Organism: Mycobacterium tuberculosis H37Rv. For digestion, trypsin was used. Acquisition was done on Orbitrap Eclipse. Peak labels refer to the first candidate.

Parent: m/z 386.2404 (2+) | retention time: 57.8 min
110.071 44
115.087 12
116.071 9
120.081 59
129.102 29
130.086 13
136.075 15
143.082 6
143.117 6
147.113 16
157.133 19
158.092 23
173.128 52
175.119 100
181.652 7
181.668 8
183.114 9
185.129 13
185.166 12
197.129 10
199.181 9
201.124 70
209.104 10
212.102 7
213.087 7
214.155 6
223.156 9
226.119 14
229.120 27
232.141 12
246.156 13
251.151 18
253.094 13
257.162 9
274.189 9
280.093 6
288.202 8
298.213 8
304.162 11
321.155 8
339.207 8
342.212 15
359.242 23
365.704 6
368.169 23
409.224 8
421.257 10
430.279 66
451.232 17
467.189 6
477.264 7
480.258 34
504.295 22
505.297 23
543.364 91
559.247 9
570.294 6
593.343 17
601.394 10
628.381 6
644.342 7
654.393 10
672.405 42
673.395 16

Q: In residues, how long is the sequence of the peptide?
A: 7 residues in total.

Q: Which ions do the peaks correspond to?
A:
175.119 y1 +R
246.156 y2 +A
359.242 y3 +L
430.279 y4 +A
543.364 y5 +L
672.405 y6 +E
229.120 b2 +VE
158.092 y1-NH3
342.212 y3-NH3
654.393 y6-H2O
201.124 a2
298.213 internal-LAL

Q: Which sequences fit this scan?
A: VELALAR, probability 99%

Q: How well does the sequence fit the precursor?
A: Theoretical m/z = 386.2398, thus error = +1.6 ppm.

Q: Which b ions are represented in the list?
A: b2.

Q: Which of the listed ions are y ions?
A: y1, y2, y3, y4, y5 and y6.